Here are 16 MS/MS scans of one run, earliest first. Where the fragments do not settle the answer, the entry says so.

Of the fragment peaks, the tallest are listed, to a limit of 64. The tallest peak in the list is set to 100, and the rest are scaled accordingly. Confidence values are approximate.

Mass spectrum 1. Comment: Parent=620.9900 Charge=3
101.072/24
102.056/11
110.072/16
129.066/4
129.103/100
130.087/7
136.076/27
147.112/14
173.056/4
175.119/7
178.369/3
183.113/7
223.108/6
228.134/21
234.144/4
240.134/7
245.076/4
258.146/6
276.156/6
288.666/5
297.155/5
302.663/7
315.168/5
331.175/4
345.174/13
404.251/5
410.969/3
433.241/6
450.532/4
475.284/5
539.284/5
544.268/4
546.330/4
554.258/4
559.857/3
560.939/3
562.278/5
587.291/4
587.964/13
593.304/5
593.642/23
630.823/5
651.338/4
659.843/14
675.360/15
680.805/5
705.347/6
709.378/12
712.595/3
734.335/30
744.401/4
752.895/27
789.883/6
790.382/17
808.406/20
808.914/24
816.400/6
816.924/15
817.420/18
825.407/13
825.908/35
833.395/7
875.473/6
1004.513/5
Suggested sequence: AGVQ[Deamidated]SVGEKESLEAAKEK, probability 0.90; else AGVQSVGEKESLEAAKEK at M+1, probability 0.05
The 1 Da shift has two readings: isotope or deamidation.
Marked peaks (first sequence): 101.072 a2, 102.056 immonium E, 129.066 b2, 129.103 y1-H2O, 130.087 y1-NH3, 147.112 y1, 228.134 b3, 258.146 y2-H2O, 276.156 y2, 297.155 internal-GEK-H2O, 315.168 internal-GEK, 345.174 internal-KES, 404.251 y3, 475.284 y4, 546.330 y5, 651.338 y12-NH3²⁺, 659.843 y12²⁺, 675.360 y6, 709.378 y13²⁺, 752.895 y14²⁺, 808.406 y15-H2O²⁺, 808.914 y15-NH3²⁺, 817.420 y15²⁺, 875.473 y8, 1004.513 y9

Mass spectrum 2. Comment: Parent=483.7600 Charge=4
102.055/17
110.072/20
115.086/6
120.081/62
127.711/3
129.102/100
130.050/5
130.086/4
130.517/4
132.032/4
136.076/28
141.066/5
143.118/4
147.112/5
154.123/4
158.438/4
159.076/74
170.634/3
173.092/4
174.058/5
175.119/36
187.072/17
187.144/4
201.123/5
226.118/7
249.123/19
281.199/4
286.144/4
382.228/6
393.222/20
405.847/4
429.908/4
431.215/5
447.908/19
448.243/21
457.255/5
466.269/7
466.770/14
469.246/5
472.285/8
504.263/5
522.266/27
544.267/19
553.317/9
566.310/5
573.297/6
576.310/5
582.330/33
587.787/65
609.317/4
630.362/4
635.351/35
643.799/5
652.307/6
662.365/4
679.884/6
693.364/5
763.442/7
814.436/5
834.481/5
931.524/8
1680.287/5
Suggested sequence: DASGN[Deamidated]KVKAEPAKIEAFR, probability 0.98
Marked peaks: 102.055 immonium E, 120.081 immonium F, 159.076 a2, 175.119 y1, 187.072 b2, 382.228 y6²⁺, 393.222 y3, 466.269 y8²⁺, 504.263 y4-H2O, 522.266 y4, 566.310 y10²⁺, 630.362 y11²⁺, 635.351 y5, 679.884 y12²⁺, 763.442 y6, 834.481 y7, 931.524 y8

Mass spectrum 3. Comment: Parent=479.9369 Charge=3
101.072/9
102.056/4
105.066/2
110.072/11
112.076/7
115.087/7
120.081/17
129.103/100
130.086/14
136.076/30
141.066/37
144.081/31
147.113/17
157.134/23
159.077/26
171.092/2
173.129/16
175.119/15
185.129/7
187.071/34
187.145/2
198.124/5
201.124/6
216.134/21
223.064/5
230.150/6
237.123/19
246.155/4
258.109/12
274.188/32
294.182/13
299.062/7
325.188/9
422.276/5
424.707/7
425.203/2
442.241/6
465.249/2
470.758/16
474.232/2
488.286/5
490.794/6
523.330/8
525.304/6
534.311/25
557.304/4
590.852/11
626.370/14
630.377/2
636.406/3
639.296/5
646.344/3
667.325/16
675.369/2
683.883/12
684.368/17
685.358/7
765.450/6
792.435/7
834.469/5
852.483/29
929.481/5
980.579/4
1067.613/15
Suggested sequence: ADAISKSELTKFK, probability 0.99
Marked peaks: 102.056 immonium E, 120.081 immonium F, 129.103 y1-H2O, 130.086 y1-NH3, 147.113 y1, 159.077 a2, 187.071 b2, 258.109 b3, 294.182 y2, 422.276 y3, 490.794 y8²⁺, 523.330 y4, 525.304 y9-H2O²⁺, 534.311 y9²⁺, 590.852 y10²⁺, 626.370 y11²⁺, 636.406 y5, 646.344 b12²⁺, 675.369 y12-NH3²⁺, 683.883 y12²⁺, 765.450 y6, 834.469 y7-H2O, 852.483 y7, 980.579 y8, 1067.613 y9

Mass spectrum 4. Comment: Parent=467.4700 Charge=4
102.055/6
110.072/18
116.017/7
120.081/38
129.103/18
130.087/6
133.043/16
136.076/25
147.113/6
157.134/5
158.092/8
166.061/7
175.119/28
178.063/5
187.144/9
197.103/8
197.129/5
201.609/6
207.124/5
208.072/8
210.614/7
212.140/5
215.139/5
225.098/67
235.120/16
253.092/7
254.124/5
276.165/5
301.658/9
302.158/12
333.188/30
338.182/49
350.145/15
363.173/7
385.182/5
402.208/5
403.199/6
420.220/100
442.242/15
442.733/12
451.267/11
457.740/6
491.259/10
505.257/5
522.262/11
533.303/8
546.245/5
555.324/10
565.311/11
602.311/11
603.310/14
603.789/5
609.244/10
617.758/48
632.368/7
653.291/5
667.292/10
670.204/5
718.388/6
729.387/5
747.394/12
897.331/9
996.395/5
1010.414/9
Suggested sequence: SHLLNC[Carbamidomethyl]C[Carbamidomethyl]PHDVLSGTR at M+1, probability 0.85; else SHLLN[Deamidated]C[Carbamidomethyl]C[Carbamidomethyl]PHDVLSGTR, probability 0.05
The 1 Da shift has two readings: isotope or deamidation.
Marked peaks (first sequence): 110.072 immonium H, 133.043 immonium C(cam), 158.092 y1-NH3, 175.119 y1, 197.103 a2, 201.609 y4-H2O²⁺, 207.124 internal-PH-CO, 210.614 y4²⁺, 225.098 b2, 235.120 internal-PH, 253.092 internal-HD, 276.165 y2, 333.188 y3, 338.182 b3, 350.145 internal-PHD, 363.173 b6²⁺, 402.208 y4-H2O, 420.220 y4, 442.733 y8²⁺, 451.267 b4, 491.259 y9²⁺, 533.303 y5, 565.311 b5, 609.244 b10-NH3²⁺, 617.758 b10²⁺, 632.368 y6, 667.292 b11²⁺, 729.387 y7-H2O, 747.394 y7

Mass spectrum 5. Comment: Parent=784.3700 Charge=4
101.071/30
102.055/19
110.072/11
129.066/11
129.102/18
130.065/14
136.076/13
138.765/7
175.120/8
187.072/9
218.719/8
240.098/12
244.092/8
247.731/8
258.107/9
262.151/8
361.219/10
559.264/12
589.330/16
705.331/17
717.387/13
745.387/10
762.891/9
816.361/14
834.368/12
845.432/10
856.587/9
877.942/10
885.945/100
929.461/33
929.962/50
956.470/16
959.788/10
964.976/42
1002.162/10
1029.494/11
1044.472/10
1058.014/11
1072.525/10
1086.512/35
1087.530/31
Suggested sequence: EQRYQEQGGEASPQRTWEQQQEVVSR at M+1, probability 0.50; else EQRYQEQ[Deamidated]GGEASPQRTWEQQQEVVSR, probability 0.35
The 1 Da shift has two readings: isotope or deamidation.
Marked peaks (first sequence): 101.071 immonium Q, 102.055 a1, 136.076 immonium Y, 175.120 y1, 187.072 internal-GE, 240.098 b2-H2O, 244.092 internal-GGE, 258.107 b2, 262.151 y2, 361.219 y3, 559.264 b4-H2O, 589.330 y5, 705.331 b5, 717.387 y6, 816.361 b6-H2O, 834.368 b6, 845.432 y7, 885.945 y14²⁺, 929.461 y15²⁺, 929.962 y15²⁺ iso1, 956.470 y8-NH3, 964.976 y16²⁺, 1002.162 y25³⁺, 1029.494 y17²⁺, 1058.014 y18²⁺, 1086.512 y19²⁺

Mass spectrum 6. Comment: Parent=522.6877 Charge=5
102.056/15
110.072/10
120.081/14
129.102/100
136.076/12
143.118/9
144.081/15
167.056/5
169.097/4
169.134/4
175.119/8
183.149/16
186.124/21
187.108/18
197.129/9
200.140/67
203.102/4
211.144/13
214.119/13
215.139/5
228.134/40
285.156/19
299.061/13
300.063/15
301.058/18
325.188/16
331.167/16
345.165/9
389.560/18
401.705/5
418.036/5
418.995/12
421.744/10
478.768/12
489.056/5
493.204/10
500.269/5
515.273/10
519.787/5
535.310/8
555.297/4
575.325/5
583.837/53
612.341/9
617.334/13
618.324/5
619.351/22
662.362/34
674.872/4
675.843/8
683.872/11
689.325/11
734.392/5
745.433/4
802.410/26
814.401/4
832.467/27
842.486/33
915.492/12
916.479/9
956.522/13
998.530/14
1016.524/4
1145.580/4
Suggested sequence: [Carbamyl]-VAPEEHPILLTEAPLNPKANREK, probability 0.99
Marked peaks: 102.056 immonium E, 110.072 immonium H, 129.102 y1-H2O, 186.124 a2, 214.119 b2, 325.188 internal-PLN, 389.560 y10³⁺, 421.744 y7²⁺, 478.768 y8²⁺, 493.204 internal-PEEH, 515.273 b9²⁺, 535.310 y9²⁺, 575.325 y10-NH3²⁺, 583.837 y10²⁺, 617.334 y5, 619.351 y11²⁺, 674.872 y12-H2O²⁺, 683.872 y12²⁺, 734.392 y13²⁺, 745.433 y6, 842.486 y7, 956.522 y8

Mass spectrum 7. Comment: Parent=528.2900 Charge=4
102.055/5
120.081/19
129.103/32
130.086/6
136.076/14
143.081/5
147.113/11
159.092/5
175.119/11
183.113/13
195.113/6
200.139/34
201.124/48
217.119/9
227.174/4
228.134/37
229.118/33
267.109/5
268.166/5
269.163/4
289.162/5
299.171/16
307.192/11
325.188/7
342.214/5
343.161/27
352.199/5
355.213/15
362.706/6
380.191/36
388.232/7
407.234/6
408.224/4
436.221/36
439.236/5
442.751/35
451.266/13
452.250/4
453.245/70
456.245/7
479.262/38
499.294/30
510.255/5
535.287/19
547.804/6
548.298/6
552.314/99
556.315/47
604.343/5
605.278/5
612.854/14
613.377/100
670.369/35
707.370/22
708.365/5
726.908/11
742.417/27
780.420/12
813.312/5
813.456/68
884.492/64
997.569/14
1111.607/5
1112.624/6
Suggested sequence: [Acetyl]-MIASQVVDINLAAEPKVNR, probability 0.99
Marked peaks: 102.055 immonium E, 175.119 y1, 289.162 y2, 299.171 internal-NLA, 307.192 y5²⁺, 342.214 internal-KVN, 343.161 internal-DIN, 362.706 y6-H2O²⁺, 388.232 y3, 407.234 y7²⁺, 442.751 y8²⁺, 456.245 internal-DINL, 499.294 y9²⁺, 547.804 y10-NH3²⁺, 556.315 y10²⁺, 604.343 y11-NH3²⁺, 612.854 y11²⁺, 613.377 y5, 670.369 y12²⁺, 742.417 y6, 813.456 y7, 884.492 y8, 997.569 y9, 1111.607 y10

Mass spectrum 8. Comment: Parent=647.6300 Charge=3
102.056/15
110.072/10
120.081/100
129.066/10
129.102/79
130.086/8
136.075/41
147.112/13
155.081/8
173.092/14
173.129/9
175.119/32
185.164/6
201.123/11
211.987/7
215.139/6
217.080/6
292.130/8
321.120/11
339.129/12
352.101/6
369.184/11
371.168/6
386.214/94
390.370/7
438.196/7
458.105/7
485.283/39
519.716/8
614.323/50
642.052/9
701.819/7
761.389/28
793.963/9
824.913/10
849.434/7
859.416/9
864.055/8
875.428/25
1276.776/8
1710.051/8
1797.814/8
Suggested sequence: EASSVSDFNQNFEVPNR at M+1, probability 0.85
Marked peaks: 102.056 a1, 120.081 immonium F, 173.092 a2, 175.119 y1, 369.184 y3-NH3, 386.214 y3, 485.283 y4, 614.323 y5, 761.389 y6, 875.428 y7

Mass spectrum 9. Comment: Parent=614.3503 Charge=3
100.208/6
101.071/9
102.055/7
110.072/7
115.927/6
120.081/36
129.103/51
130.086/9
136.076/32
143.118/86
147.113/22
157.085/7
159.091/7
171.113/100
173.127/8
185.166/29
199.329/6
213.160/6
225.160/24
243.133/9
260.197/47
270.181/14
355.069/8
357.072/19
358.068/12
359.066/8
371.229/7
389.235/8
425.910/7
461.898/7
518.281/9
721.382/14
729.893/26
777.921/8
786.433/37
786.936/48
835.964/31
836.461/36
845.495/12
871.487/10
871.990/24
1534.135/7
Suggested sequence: VAVLENQNKTLIEELK, probability 0.99
Marked peaks: 101.071 immonium Q, 102.055 immonium E, 129.103 y1-H2O, 130.086 y1-NH3, 143.118 a2, 147.113 y1, 171.113 b2, 185.166 internal-VL-CO, 213.160 internal-VL, 243.133 internal-LE, 260.197 y2, 270.181 b3, 371.229 y3-H2O, 389.235 y3, 518.281 y4, 721.382 y12-NH3²⁺, 729.893 y12²⁺, 777.921 y13-NH3²⁺, 786.433 y13²⁺, 786.936 y13²⁺ iso1, 835.964 y14²⁺, 836.461 y14²⁺ iso1, 845.495 y7, 871.487 y15²⁺

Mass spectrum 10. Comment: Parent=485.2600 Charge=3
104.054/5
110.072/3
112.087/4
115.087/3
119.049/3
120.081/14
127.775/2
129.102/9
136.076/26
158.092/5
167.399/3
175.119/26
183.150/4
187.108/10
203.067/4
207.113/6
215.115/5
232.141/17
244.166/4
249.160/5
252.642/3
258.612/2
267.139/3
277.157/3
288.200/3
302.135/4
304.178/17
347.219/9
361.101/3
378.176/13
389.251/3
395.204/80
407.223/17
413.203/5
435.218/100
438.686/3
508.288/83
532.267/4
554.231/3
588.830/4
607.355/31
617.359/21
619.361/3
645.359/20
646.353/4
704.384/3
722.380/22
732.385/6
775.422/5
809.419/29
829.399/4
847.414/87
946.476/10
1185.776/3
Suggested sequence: RFMPLSDVLYGR, probability 0.99
Marked peaks: 104.054 immonium M, 112.087 immonium R-NH3, 120.081 immonium F, 136.076 immonium Y, 158.092 y1-NH3, 175.119 y1, 203.067 internal-SD, 215.115 y2-NH3, 232.141 y2, 249.160 internal-LY-CO, 277.157 internal-LY, 302.135 internal-SDV, 304.178 b2, 378.176 y3-NH3, 395.204 y3, 407.223 a3, 413.203 internal-PLSD, 435.218 b3, 508.288 y4, 532.267 b4, 607.355 y5, 617.359 a5, 645.359 b5, 722.380 y6, 732.385 b6, 809.419 y7, 829.399 b7-H2O, 847.414 b7, 946.476 b8

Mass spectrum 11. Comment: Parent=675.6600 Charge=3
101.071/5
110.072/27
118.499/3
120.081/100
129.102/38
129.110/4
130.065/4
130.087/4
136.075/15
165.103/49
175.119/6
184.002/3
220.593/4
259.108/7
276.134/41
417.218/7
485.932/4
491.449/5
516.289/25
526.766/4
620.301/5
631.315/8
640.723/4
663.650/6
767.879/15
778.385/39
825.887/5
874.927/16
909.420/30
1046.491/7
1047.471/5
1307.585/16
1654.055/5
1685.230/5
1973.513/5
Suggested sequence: FQVDKVNFHMFDVGGQR at M+1, probability 0.85
Marked peaks: 101.071 immonium Q, 110.072 immonium H, 120.081 immonium F, 175.119 y1, 259.108 b2-NH3, 276.134 b2, 417.218 y4, 516.289 y5, 631.315 y6, 767.879 y13²⁺, 778.385 y7, 874.927 y15²⁺, 909.420 y8, 1046.491 y9, 1307.585 y11

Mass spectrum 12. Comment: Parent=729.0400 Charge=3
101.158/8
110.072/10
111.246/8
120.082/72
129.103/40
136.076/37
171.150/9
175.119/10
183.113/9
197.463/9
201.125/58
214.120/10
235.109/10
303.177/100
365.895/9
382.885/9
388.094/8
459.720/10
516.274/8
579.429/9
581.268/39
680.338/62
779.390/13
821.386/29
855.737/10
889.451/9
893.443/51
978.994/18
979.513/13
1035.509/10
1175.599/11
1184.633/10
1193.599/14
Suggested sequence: EVFSRYGPLSGVNVVYDQR, probability 0.90
Marked peaks: 120.082 immonium F, 136.076 immonium Y, 175.119 y1, 201.125 a2, 214.120 internal-VN, 235.109 internal-FS, 303.177 y2, 459.720 b8-H2O²⁺, 516.274 b9-H2O²⁺, 581.268 y4, 680.338 y5, 779.390 y6, 821.386 b7-H2O, 893.443 y7, 978.994 y17²⁺, 1175.599 b11-H2O, 1193.599 b11

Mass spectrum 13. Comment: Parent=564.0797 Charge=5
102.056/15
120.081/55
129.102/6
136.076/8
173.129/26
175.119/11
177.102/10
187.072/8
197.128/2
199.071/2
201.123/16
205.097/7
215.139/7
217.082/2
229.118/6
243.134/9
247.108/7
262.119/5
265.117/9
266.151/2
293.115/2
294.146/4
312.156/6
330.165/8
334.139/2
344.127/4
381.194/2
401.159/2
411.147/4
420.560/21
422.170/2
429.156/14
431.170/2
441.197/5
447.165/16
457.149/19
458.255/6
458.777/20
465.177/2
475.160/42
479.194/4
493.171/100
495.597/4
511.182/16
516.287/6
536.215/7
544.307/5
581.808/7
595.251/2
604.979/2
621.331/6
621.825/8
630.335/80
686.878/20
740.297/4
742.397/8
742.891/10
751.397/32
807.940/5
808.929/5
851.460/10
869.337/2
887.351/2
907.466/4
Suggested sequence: EYFGGFGEVESIELPMDNKTNKRR, probability 0.90
Marked peaks: 102.056 a1, 120.081 immonium F, 136.076 immonium Y, 173.129 internal-SI-CO, 175.119 y1, 177.102 internal-FG-CO, 187.072 internal-GE, 199.071 internal-ES-H2O, 201.123 internal-SI, 205.097 internal-FG, 215.139 internal-IE-CO, 217.082 internal-ES, 229.118 internal-EV, 243.134 internal-IE, 262.119 internal-FGG, 265.117 a2, 293.115 b2, 312.156 internal-ESI-H2O, 330.165 internal-ESI, 334.139 internal-FGE, 344.127 internal-PMD, 420.560 y10³⁺, 422.170 b3-H2O, 458.255 y11³⁺, 458.777 y7²⁺, 479.194 b4-H2O, 516.287 y8²⁺, 536.215 b5-H2O, 581.808 y9²⁺, 621.331 y10-H2O²⁺, 621.825 y10-NH3²⁺, 630.335 y10²⁺, 686.878 y11²⁺, 740.297 b7-H2O, 742.397 y12-H2O²⁺, 742.891 y12-NH3²⁺, 751.397 y12²⁺, 807.940 y13²⁺, 851.460 y14²⁺, 869.337 b8-H2O, 887.351 b8, 907.466 y15-NH3²⁺

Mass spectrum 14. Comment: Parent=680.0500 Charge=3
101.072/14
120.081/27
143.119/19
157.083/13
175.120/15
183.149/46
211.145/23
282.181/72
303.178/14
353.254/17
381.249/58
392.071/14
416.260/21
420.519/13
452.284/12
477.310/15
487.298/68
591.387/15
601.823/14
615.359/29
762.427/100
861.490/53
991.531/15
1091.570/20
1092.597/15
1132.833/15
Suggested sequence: AVPLAVPLGQ[Deamidated]TEVFQALQR, probability 0.90; else AVPLAVPLGQTEVFQALQR at M+1, probability 0.05
The 1 Da shift has two readings: isotope or deamidation.
Marked peaks (first sequence): 101.072 immonium Q, 120.081 immonium F, 143.119 a2, 175.120 y1, 183.149 internal-PL-CO, 211.145 internal-PL, 282.181 internal-PLA, 303.178 y2, 353.254 a4, 381.249 b4, 416.260 y3, 452.284 b5, 487.298 y4, 591.387 internal-PLAVPL, 601.823 y10-H2O²⁺, 615.359 y5, 762.427 y6, 861.490 y7, 1091.570 y9

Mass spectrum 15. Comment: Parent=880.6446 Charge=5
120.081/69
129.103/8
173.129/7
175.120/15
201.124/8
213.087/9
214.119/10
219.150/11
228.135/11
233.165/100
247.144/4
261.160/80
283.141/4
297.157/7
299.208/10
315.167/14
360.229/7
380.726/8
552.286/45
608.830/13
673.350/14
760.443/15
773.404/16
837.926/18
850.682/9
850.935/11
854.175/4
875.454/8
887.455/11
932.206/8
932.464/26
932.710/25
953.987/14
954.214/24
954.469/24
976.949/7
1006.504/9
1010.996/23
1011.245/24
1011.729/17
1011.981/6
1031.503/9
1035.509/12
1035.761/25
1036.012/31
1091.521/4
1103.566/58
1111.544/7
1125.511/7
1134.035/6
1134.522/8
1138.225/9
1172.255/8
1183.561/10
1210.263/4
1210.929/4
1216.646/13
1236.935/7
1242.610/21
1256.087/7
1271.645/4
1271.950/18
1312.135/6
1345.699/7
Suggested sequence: IFVGGLSPDTPEEKIREYFGGFGEVESIELPMDNKTNKR, probability 0.90
Marked peaks: 120.081 immonium F, 173.129 internal-LS-CO, 175.120 y1, 201.124 internal-LS, 213.087 internal-PD, 214.119 internal-VGG, 219.150 internal-FV-CO, 228.135 internal-GGL, 233.165 a2, 247.144 internal-FV, 261.160 b2, 315.167 internal-GGLS, 360.229 b3, 380.726 y6²⁺, 552.286 y9²⁺, 608.830 y10²⁺, 673.350 y11²⁺, 760.443 y6, 773.404 y13²⁺, 837.926 y14²⁺, 887.455 y15²⁺, 1006.504 y8, 1103.566 y9, 1138.225 y29³⁺, 1210.263 y31³⁺, 1216.646 y10, 1242.610 y32³⁺, 1345.699 y11

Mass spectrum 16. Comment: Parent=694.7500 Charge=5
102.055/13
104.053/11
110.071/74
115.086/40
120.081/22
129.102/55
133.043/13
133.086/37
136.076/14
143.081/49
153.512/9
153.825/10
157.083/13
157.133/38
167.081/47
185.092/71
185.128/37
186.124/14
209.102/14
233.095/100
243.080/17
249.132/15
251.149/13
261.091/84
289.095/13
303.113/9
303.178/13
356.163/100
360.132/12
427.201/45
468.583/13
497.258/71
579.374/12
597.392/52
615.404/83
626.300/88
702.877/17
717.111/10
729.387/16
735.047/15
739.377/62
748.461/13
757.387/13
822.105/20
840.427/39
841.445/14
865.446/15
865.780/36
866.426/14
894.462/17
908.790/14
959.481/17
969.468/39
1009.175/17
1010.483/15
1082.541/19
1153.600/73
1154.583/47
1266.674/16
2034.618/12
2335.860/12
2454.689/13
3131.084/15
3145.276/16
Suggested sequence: EMLAAAC[Carbamidomethyl]QMFLGKTEAEIAHIALETLEGHQR at M+1, probability 0.90
Marked peaks: 102.055 a1, 104.053 immonium M, 110.071 immonium H, 115.086 internal-AA-CO, 120.081 immonium F, 133.043 immonium C(cam), 143.081 internal-AA, 157.133 internal-LA-CO, 185.128 internal-LA, 186.124 internal-GK, 209.102 internal-AH, 233.095 a2, 243.080 b2-H2O, 249.132 y4²⁺, 251.149 internal-HI, 261.091 b2, 289.095 internal-C[Carbamidomethyl]Q, 303.113 internal-AAC[Carbamidomethyl], 303.178 y2, 356.163 b3-H2O, 360.132 internal-AC[Carbamidomethyl]Q, 427.201 b4-H2O, 468.583 y12³⁺, 497.258 y4, 626.300 y5, 729.387 y13-NH3²⁺, 735.047 y20³⁺, 739.377 y6, 840.427 y7, 865.446 y23³⁺, 865.780 y23³⁺ iso1, 894.462 y16²⁺, 969.468 y8, 1010.483 b28³⁺, 1082.541 y9, 1153.600 y10, 1266.674 y11

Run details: Sample origin: Homo sapiens. The study maps proteome changes in primary human peripheral blood mononuclear cells after inflammatory stimulation and after treatment of activated cells with the glucocorticoid dexamethasone. This dataset holds the nuclear protein fraction of stimulated, dexamethasone-treated cells from three donors, each split into four fractions and measured twice. The sample: material: peripheral blood mononuclear cells; treatment: inflammatory stimulation plus dexamethasone; extract: nuclear proteins; method: Q Exactive LC-MS/MS. The digesting enzyme was trypsin. Method used for fragmentation: HCD.